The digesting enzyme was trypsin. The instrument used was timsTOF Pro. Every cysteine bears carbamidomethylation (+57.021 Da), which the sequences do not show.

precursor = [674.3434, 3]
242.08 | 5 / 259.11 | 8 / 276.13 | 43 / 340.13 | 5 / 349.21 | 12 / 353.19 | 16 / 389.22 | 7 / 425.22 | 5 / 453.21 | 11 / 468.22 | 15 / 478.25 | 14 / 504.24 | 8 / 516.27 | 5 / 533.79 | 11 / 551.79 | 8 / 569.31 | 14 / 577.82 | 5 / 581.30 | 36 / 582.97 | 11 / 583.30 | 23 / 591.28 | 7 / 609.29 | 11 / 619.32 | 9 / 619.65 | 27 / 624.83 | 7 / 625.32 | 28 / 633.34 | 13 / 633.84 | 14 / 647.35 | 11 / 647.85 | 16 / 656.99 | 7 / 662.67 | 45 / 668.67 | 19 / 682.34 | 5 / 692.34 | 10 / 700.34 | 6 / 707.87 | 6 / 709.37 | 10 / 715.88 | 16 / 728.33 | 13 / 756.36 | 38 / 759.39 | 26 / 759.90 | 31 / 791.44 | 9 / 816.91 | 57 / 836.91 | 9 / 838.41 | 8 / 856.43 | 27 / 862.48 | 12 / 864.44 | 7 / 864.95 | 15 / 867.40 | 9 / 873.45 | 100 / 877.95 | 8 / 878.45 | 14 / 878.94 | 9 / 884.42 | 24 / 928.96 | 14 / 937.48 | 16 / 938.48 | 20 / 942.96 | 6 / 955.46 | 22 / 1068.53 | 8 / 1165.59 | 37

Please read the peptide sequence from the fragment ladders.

The 3+ precursor ion, m/z 674.3434, has neutral mass 2020.008 Da.

Beginning at water plus a proton (19.018), read the y ions from the C-terminus:
y(n) 349.21: +330.19 = a gap of unknown composition
y(n) 478.25: +129.04 = E
y(n) 609.29: +131.04 = M
y(n) 756.36: +147.07 = F
y(n) 884.42: +128.06 = Q
y(n) 955.46: +71.04 = A
y(n) 1068.53: +113.07 = L/I
y(n) 1165.59: +97.06 = P
Final y -> MH+: 855.43 = a gap of unknown composition

b series (read from the N-terminus; start 1.007, a proton):
b2 276.13: +275.12 = a mass that would fit F + Q, or K + M(+15.99)
b3 389.22: +113.09 = L/I
b4 504.24: +115.02 = D
b5 591.28: +87.04 = S
b6 728.33: +137.05 = H
b7 856.43: +128.10 = K

Sequence with mass gaps: [275.12]LDSHKPLAQFME[330.19]. L = Leu or Ile.

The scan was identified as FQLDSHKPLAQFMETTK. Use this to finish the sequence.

275.12: FQ, 275.127 by calculation
330.19: TTK, 330.190 by calculation
Calculated mass 2020.009 Da; observed 2020.008 Da.

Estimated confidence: 99%
Ion assignments:
m/z 349.21: y_3
m/z 478.25: y_4
m/z 609.29: y_5
m/z 756.36: y_6
m/z 884.42: y_7
m/z 955.46: y_8
m/z 1068.53: y_9
m/z 1165.59: y_10
m/z 583.30: y_10^2+
m/z 647.35: y_11^2+
m/z 715.88: y_12^2+
m/z 759.39: y_13^2+
m/z 816.91: y_14^2+
m/z 873.45: y_15^2+
m/z 937.48: y_16^2+
m/z 625.32: y_16^3+
m/z 276.13: b_2
m/z 389.22: b_3
m/z 504.24: b_4
m/z 591.28: b_5
m/z 728.33: b_6
m/z 856.43: b_7
m/z 533.79: b_9^2+
m/z 569.31: b_10^2+
m/z 633.34: b_11^2+
m/z 836.91: b_14^2+
m/z 867.40: y_7-NH3
m/z 864.44: y_15-H2O^2+
m/z 864.95: y_15-NH3^2+
m/z 259.11: b_2-NH3
m/z 838.41: b_7-H2O
m/z 624.83: b_11-NH3^2+
m/z 928.96: b_16-H2O^2+
m/z 700.34: a_6
m/z 668.67: precursor-NH3^3+
m/z 340.13: internal DSH
m/z 353.19: internal SHK
m/z 453.21: internal LDSH
m/z 468.22: internal DSHK
m/z 633.84: b_11^2+ isotope
m/z 647.85: y_11^2+ isotope
m/z 759.90: y_13^2+ isotope